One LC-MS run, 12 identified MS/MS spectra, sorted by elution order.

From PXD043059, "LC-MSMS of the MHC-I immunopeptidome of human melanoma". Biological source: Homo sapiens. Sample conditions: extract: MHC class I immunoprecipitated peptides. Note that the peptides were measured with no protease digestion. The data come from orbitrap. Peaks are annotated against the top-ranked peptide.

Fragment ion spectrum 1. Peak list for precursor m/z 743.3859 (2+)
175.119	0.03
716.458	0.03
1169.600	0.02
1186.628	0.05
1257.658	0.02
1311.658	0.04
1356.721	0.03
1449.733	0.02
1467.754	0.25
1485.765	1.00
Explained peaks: 175.12 is y1, 716.46 is y5, 1186.63 is y9, 1257.66 is y10, 1356.72 is y11, 1311.66 is b11, 1169.60 is y9-NH3, 1485.77 is precursor
Peptide call: EVAPEEDERKKR [90%]
Matched intensity: 82%
From protein: Cyclic AMP-dependent transcription factor ATF-3 (ATF3, P18847)
Protein positions: 80-91
Order not fixed by the main ion series: P4-D7, E8-K11

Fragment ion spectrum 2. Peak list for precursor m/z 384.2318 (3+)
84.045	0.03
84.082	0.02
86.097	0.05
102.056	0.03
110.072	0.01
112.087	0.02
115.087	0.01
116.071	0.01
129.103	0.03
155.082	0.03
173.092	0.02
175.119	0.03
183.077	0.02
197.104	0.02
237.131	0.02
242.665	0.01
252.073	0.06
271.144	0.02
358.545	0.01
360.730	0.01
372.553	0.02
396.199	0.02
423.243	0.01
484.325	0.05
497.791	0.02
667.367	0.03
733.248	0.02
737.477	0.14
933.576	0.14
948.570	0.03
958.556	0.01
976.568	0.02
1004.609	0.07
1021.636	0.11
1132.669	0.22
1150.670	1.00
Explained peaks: 175.12 is y1, 484.33 is y4, 242.67 is y4++, 737.48 is y6, 1021.64 is y9, 667.37 is b6, 976.57 is b9, 360.73 is y6-NH3++, 933.58 is y8-NH3, 1004.61 is y9-NH3, 183.08 is b2-H2O, 396.20 is b4-H2O, 423.24 is b8-H2O++, 958.56 is b9-H2O, 102.06 is a1, 173.09 is a2, 948.57 is a9, 84.05 is imm. E-H2O, 86.10 is imm. L/I, 112.09 is imm. R-NH3
Peptide call: EAGRPRPVLR [90%]
Matched intensity: 36%
From protein: von Hippel-Lindau disease tumor suppressor (VHL, P40337)
Protein positions: 55-64
Order not fixed by the main ion series: A2-R4, P5-R6, P7-L9

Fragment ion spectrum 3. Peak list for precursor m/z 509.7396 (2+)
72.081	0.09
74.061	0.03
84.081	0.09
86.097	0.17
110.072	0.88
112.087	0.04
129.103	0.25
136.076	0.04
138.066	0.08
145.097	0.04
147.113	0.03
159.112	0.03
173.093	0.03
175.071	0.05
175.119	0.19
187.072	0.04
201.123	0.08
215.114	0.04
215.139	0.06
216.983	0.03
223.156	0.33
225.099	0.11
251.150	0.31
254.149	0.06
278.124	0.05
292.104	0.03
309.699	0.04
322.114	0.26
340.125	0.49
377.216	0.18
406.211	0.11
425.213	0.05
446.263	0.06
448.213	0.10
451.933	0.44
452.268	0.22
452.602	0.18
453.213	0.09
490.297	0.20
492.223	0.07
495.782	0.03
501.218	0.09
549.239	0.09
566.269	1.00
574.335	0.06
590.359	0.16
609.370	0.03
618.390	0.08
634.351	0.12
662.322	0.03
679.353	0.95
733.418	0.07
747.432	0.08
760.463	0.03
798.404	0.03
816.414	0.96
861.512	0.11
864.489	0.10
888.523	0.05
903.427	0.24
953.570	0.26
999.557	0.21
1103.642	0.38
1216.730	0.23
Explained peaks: 175.12 is y1, 566.27 is y5, 679.35 is y6, 816.41 is y7, 340.13 is b3, 453.21 is b4, 215.11 is y2-NH3, 662.32 is y6-NH3, 322.11 is b3-H2O, 549.24 is b5-H2O, 175.07 is a2, 425.21 is a4, 501.22 is precursor-NH3++, 223.16 is int(HL-CO), 225.10 is int(SH), 251.15 is int(HL), 86.10 is imm. L/I, 110.07 is imm. H, 112.09 is imm. R-NH3, 136.08 is imm. Y
Peptide call: DSHLNGYGR [99%]
Matched intensity: 55%
From protein: Zinc finger protein basonuclin-2 (BNC2, Q6ZN30)
Protein positions: 943-951
Order not fixed by the main ion series: D1-S2, N5-G8

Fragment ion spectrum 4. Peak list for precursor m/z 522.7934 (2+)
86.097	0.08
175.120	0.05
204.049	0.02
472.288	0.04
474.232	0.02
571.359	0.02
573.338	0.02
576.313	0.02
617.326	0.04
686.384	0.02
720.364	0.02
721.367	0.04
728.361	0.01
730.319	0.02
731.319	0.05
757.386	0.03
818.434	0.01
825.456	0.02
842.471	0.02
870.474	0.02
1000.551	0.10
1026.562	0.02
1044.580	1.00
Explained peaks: 175.12 is y1, 571.36 is y5, 686.38 is y6, 474.23 is b4, 757.39 is b7, 870.47 is b8, 825.46 is y7-NH3, 842.47 is a8, 1044.58 is precursor, 86.10 is imm. L/I
Peptide call: TTRDSPVLR [99%]
Matched intensity: 77%
From protein: Microtubule cross-linking factor 2 (MTCL2, O94964)
Protein positions: 1478-1486
Order not fixed by the main ion series: T1-R3, S5-V7

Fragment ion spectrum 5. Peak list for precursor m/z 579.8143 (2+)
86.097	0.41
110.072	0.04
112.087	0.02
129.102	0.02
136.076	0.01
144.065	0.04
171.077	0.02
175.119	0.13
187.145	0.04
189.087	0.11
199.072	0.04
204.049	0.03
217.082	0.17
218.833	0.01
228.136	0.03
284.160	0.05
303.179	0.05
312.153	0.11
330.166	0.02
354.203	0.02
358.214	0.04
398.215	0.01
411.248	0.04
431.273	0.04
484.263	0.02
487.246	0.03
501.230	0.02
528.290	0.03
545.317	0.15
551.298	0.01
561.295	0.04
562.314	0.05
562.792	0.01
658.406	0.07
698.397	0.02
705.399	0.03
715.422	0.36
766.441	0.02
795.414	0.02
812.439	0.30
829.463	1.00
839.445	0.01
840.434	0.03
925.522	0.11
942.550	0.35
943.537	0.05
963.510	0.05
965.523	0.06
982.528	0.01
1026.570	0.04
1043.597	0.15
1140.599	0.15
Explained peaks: 175.12 is y1, 303.18 is y2, 431.27 is y3, 545.32 is y4, 658.41 is y5, 715.42 is y6, 358.21 is y6++, 829.46 is y7, 942.55 is y8, 1043.60 is y9, 217.08 is b2, 330.17 is b3, 501.23 is b5, 528.29 is y4-NH3, 698.40 is y6-NH3, 812.44 is y7-NH3, 925.52 is y8-NH3, 1026.57 is y9-NH3, 199.07 is b2-H2O, 312.15 is b3-H2O, 189.09 is a2, 228.14 is int(IN), 86.10 is imm. L/I, 112.09 is imm. R-NH3
Peptide call: DTINGLNKQR [99%]
Matched intensity: 80%
From protein: Peptide-N(4)-(N-acetyl-beta-glucosaminyl)asparagine amidase (NGLY1, Q96IV0)
Protein positions: 412-421
Order not fixed by the main ion series: none

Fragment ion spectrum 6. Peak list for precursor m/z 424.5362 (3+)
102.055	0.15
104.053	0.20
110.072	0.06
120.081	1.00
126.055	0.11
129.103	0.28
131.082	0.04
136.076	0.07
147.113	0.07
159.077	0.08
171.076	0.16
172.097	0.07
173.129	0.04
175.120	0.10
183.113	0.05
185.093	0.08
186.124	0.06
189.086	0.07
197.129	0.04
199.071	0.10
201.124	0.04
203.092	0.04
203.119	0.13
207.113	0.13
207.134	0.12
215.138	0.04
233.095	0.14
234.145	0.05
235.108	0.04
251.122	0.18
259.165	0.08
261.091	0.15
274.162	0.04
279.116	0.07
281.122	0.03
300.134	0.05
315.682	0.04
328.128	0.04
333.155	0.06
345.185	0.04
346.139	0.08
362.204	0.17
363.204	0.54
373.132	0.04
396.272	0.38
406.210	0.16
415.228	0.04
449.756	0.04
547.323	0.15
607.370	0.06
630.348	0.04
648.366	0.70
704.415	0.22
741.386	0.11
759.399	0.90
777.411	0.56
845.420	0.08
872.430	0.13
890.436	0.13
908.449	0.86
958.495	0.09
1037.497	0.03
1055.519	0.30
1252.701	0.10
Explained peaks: 147.11 is y1, 234.15 is y2, 362.20 is y4, 547.32 is y6, 274.16 is y6++, 648.37 is y7, 777.41 is y8, 908.45 is y9, 1055.52 is y10, 129.10 is y1-H2O, 630.35 is y7-H2O, 315.68 is y7-H2O++, 759.40 is y8-H2O, 890.44 is y9-H2O, 1037.50 is y10-H2O, 199.07 is b2-H2O, 346.14 is b3-H2O, 102.06 is a1, 189.09 is a2, 131.08 is int(TG-CO), 159.08 is int(TG), 186.12 is int(GK), 207.11 is int(SF-CO), 233.10 is int(ME-CO), 235.11 is int(SF), 251.12 is int(FM-CO), 261.09 is int(ME), 279.12 is int(FM), 104.05 is imm. M, 120.08 is imm. F
Peptide call: ESFMETGKGASK [99%]
Matched intensity: 66%
From protein: Interferon-inducible double-stranded RNA-dependent protein kinase activator A (PRKRA, O75569)
Protein positions: 166-177
Order not fixed by the main ion series: E1-S2, G7-K8, G9-A10

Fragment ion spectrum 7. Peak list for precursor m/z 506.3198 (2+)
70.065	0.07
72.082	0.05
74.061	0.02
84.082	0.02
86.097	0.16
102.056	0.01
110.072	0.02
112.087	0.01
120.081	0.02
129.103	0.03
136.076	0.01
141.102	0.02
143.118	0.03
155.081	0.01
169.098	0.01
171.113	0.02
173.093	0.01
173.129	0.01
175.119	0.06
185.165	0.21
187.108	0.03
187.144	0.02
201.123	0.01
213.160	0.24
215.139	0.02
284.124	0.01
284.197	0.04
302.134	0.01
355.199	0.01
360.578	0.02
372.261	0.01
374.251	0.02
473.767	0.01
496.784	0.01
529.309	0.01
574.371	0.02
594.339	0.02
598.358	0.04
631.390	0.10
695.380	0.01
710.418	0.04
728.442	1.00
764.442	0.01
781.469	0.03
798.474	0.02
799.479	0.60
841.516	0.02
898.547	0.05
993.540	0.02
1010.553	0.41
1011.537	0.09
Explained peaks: 374.25 is y3, 574.37 is y5, 631.39 is y6, 728.44 is y7, 799.48 is y8, 898.55 is y9, 213.16 is b2, 284.20 is b3, 129.10 is y1-H2O, 781.47 is y8-H2O, 185.17 is a2, 141.10 is int(AP-CO), 143.12 is int(VA-CO), 155.08 is int(PG), 169.10 is int(AP), 171.11 is int(VA), 173.13 is int(LS-CO), 201.12 is int(LS), 355.20 is int(PGLS), 70.07 is imm. P, 72.08 is imm. V, 84.08 is imm. K-NH3, 86.10 is imm. L/I, 112.09 is imm. R-NH3
Peptide call: LVAPGLSARK [99%]
Matched intensity: 74%
From protein: Avidin (AVD, P02701)
Protein positions: 18-27
Order not fixed by the main ion series: L6-S7, A8-K10

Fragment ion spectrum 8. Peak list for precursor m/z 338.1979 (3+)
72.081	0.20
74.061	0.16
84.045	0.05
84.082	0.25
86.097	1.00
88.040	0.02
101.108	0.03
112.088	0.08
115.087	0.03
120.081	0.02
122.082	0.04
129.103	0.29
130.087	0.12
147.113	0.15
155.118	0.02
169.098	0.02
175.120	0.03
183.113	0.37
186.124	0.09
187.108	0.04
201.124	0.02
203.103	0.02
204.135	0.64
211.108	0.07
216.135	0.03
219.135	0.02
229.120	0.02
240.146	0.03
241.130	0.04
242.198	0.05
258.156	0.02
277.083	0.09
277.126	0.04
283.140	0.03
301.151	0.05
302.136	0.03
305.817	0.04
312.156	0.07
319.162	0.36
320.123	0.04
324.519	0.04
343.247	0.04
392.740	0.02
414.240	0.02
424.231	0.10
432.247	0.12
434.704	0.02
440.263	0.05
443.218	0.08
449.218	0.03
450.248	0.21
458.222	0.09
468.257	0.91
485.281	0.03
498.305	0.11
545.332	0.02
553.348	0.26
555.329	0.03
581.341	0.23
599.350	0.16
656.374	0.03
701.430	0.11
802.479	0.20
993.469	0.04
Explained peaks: 147.11 is y1, 74.06 is y1++, 204.14 is y2, 319.16 is y3, 432.25 is y4, 545.33 is y5, 701.43 is y6, 312.16 is b3, 468.26 is b4, 581.34 is b5, 129.10 is y1-H2O, 130.09 is y1-NH3, 186.12 is y2-H2O, 301.15 is y3-H2O, 302.14 is y3-NH3, 414.24 is y4-H2O, 450.25 is b4-H2O, 187.11 is a2, 440.26 is a4, 553.35 is a5, 201.12 is int(ID-CO), 229.12 is int(ID), 498.31 is int(RLID), 72.08 is imm. V, 84.08 is imm. K-NH3, 86.10 is imm. L/I, 88.04 is imm. D, 101.11 is imm. K, 112.09 is imm. R-NH3
Peptide call: VDPRLIDGK [99%]
Matched intensity: 74%
From protein: Vitamin K-dependent protein C (PROC, P04070)
Protein positions: 208-216
Order not fixed by the main ion series: V1-P3

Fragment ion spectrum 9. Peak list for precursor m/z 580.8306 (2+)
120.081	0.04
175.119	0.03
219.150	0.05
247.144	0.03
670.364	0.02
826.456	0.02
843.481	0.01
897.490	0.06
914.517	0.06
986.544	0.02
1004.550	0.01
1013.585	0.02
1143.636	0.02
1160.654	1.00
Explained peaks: 175.12 is y1, 843.48 is y7, 914.52 is y8, 1013.59 is y9, 247.14 is b2, 986.54 is b9, 670.36 is y5-NH3, 826.46 is y7-NH3, 897.49 is y8-NH3, 219.15 is a2, 1160.65 is precursor, 120.08 is imm. F
Peptide call: FVAGVINRER [90%]
Matched intensity: 98%
From protein: V-type proton ATPase 116 kDa subunit a 1 (ATP6V0A1, Q93050)
Protein positions: 170-179
Order not fixed by the main ion series: G4-E9

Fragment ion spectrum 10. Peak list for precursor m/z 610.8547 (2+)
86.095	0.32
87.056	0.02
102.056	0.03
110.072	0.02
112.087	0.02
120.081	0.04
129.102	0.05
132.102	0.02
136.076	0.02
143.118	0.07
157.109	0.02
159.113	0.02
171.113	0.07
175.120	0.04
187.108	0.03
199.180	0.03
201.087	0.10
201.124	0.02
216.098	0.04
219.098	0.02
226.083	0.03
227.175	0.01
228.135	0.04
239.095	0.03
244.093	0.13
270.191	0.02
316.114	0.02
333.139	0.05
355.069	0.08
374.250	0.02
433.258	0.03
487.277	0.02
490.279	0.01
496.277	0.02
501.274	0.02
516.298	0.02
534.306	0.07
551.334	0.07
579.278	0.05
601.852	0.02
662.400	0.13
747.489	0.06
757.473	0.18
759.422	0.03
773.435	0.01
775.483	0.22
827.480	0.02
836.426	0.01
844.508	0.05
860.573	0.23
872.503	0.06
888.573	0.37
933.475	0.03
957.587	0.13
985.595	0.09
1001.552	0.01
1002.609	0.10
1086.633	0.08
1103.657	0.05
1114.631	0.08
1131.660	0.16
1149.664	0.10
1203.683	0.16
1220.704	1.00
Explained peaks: 219.10 is y2, 333.14 is y3, 270.19 is b2, 433.26 is b3, 534.31 is b4, 662.40 is b5, 775.48 is b6, 888.57 is b7, 1002.61 is b8, 1131.66 is b9, 201.09 is y2-H2O, 316.11 is y3-NH3, 516.30 is b4-H2O, 757.47 is b6-H2O, 985.60 is b8-NH3, 1114.63 is b9-NH3, 747.49 is a6, 860.57 is a7, 1103.66 is a9, 601.85 is precursor-H2O++, 1220.70 is precursor, 86.10 is imm. L/I, 87.06 is imm. N, 102.06 is imm. E, 112.09 is imm. R-NH3, 136.08 is imm. Y
Peptide call: RLYTKLLNEA [99%]
Matched intensity: 67%
From protein: Unconventional myosin-X (MYO10, Q9HD67)
Protein positions: 1476-1485
Order not fixed by the main ion series: R1-L2

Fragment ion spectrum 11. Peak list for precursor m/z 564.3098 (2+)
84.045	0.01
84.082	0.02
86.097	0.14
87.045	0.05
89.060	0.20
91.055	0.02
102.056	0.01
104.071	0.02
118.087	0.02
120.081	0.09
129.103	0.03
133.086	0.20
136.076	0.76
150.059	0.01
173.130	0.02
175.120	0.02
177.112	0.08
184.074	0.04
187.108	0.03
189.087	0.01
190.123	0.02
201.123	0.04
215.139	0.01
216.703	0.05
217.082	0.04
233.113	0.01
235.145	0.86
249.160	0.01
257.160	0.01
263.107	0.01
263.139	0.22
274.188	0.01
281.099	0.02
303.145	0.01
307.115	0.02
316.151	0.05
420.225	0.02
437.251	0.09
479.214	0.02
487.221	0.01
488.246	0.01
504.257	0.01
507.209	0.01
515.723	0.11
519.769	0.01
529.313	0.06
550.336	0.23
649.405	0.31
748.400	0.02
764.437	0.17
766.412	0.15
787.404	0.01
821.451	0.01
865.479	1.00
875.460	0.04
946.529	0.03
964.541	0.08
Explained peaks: 118.09 is y1, 274.19 is y2, 437.25 is y3, 550.34 is y4, 649.41 is y5, 764.44 is y6, 865.48 is y7, 964.54 is y8, 263.14 is b2, 479.21 is b4, 257.16 is y2-NH3, 420.23 is y3-NH3, 946.53 is y8-H2O, 235.15 is a2, 173.13 is int(VT-CO), 189.09 is int(TD-CO), 201.12 is int(VT), 217.08 is int(TD), 316.15 is int(VTD), 86.10 is imm. L/I, 136.08 is imm. Y
Peptide call: YVTDVLYRV [99%]
Matched intensity: 73%
From protein: Serine/threonine-protein kinase SMG1 (SMG1, Q96Q15)
Protein positions: 428-436
Order not fixed by the main ion series: none

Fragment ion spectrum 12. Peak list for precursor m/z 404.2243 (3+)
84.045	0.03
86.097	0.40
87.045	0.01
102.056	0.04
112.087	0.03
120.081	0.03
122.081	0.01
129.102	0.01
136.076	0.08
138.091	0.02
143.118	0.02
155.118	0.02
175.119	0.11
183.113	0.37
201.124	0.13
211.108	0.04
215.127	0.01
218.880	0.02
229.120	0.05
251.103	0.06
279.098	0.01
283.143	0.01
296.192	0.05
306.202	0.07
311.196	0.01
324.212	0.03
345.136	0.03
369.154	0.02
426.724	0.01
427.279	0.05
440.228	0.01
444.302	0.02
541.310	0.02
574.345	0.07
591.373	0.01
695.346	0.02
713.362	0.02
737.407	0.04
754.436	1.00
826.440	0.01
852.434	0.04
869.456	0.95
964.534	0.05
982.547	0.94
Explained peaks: 175.12 is y1, 444.30 is y3, 591.37 is y4, 296.19 is y4++, 754.44 is y5, 869.46 is y6, 982.55 is y7, 541.31 is y8++, 229.12 is b2, 427.28 is y3-NH3, 574.35 is y4-NH3, 737.41 is y5-NH3, 852.43 is y6-NH3, 426.72 is y6-NH3++, 964.53 is y7-H2O, 211.11 is b2-H2O, 102.06 is a1, 201.12 is a2, 251.10 is int(DY-CO), 279.10 is int(DY), 84.05 is imm. E-H2O, 86.10 is imm. L/I, 112.09 is imm. R-NH3, 120.08 is imm. F, 136.08 is imm. Y
Peptide call: EVLDYFLRR [99%]
Matched intensity: 85%
From protein: Integrator complex subunit 1 (INTS1, Q8N201)
Protein positions: 970-978
Order not fixed by the main ion series: L7-R8